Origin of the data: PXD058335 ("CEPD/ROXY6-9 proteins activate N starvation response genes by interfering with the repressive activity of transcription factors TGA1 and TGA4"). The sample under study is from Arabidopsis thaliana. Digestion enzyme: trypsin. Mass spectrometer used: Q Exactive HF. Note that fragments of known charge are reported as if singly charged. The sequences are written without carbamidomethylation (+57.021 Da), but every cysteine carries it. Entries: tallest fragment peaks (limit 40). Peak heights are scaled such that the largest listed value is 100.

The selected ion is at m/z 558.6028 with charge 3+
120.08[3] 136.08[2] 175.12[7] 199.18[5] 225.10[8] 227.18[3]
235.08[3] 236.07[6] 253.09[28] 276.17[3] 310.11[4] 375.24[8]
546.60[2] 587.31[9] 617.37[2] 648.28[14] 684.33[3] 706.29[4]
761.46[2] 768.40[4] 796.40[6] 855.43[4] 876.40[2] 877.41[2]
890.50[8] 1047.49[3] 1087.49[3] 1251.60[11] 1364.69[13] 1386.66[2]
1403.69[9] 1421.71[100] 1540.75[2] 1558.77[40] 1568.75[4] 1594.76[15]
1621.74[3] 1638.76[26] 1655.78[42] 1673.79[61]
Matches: not identified
Neutral mass: 1672.787 Da